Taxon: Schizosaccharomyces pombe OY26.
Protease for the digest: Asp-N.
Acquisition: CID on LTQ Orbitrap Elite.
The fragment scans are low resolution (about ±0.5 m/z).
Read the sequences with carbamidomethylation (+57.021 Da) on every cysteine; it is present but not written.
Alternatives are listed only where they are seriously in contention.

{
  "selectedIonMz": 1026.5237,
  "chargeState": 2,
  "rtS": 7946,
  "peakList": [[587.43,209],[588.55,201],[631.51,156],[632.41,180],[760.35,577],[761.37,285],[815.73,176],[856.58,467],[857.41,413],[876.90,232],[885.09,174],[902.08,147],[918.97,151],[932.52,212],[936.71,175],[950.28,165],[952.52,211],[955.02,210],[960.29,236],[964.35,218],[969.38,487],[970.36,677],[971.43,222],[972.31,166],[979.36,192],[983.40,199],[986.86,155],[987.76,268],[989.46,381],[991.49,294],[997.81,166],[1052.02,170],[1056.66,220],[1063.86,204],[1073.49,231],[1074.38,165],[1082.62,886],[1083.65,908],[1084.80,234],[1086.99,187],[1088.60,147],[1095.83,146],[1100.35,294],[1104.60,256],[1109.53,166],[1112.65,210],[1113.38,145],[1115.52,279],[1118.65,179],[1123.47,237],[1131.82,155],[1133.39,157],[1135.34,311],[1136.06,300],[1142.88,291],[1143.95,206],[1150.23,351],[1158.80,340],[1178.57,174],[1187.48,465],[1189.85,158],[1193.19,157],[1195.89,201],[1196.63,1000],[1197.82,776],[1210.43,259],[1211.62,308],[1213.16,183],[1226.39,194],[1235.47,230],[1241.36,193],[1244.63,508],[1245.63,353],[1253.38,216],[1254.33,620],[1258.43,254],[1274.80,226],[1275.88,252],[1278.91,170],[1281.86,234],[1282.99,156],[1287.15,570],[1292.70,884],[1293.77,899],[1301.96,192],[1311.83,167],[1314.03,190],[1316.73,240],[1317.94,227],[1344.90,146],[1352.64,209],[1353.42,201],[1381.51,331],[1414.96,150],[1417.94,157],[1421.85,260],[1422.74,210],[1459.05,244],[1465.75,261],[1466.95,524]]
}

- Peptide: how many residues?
  It contains 19 residues.

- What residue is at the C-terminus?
  Tyrosine (Y)

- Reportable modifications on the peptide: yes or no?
  Yep: acetylation on the N-terminus and oxidation on M1.

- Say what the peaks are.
  760.35	b6
761.37	b6 M+1
856.58	y9
952.52	b8-H2O
969.38	y10
970.36	b8
971.43	b8 M+1
1082.62	y11
1083.65	b9
1084.80	b9 M+1
1196.63	b10
1197.82	b10 M+1
1292.70	y13
1293.77	y13 M+1
1421.85	y14
1422.74	y14 M+1
1465.75	b13

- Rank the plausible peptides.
  - [+42.0106]-M[+15.9949]NKQAEPILLGVIGGSGFY	confident

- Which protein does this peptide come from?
  S-methyl-5'-thioadenosine phosphorylase (SPAC16C9.02c, Q09816), residues 1 to 19.

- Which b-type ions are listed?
  b6, b8, b9, b10 and b13.

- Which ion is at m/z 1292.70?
  The annotation at m/z 1292.70 is y13, which stands for the last 13 residues (PILLGVIGGSGFY), charge 1+.